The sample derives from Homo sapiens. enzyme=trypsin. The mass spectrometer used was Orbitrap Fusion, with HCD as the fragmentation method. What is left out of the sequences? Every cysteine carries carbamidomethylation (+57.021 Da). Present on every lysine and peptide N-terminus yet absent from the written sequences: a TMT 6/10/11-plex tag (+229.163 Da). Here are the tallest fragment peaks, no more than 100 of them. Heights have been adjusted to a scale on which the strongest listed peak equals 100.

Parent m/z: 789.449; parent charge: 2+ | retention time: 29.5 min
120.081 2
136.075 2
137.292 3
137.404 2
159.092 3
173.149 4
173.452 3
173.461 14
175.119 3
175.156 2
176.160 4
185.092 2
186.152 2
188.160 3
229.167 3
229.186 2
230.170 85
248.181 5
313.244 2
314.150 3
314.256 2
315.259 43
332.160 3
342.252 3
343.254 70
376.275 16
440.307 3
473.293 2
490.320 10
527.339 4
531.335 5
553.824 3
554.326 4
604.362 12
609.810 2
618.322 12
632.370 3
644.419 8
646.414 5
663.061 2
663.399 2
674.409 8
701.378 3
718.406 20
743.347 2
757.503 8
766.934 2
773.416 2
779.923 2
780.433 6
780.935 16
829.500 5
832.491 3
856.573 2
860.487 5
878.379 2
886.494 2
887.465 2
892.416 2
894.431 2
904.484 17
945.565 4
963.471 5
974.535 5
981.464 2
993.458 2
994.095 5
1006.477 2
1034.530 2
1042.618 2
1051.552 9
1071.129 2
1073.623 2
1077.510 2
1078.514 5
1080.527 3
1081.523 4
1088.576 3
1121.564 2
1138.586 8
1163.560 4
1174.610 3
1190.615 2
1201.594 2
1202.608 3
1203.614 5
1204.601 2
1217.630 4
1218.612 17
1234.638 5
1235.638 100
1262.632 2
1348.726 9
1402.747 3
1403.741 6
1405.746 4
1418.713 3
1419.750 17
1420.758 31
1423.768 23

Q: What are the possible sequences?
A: LPSFWNNNK [99%]

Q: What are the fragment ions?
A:
ion	m/z
y8	1235.638
intact tag	230.170
b1	343.254
a1	315.259
y4	718.406
y5	904.484
y8-NH3	1218.612
prec-NH3^2+	780.935
y1	376.275
y3	604.362
y8^2+	618.322
y2	490.320
y6	1051.552
y7	1138.586
b4	674.409
prec-H2O^2+	780.433
b5	860.487
b8 isotope	1203.614
a4	646.414
b6	974.535
y8-H2O	1217.630
b3	527.339
b8	1202.608
PSF internal	332.160
PSF-H2O internal	314.150
b7	1088.576
imm(W)	159.092
y4-NH3	701.378
b2	440.307
a5	832.491
y5-NH3	887.465
imm(F)	120.081
y2-NH3	473.293
y6-NH3	1034.530
y8-NH3^2+	609.810
y7-NH3	1121.564
PS internal	185.092

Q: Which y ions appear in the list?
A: y1, y2, y3, y4, y5, y6, y7 and y8.

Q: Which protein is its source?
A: Carboxypeptidase M (CPM, P14384), residues 293 to 301.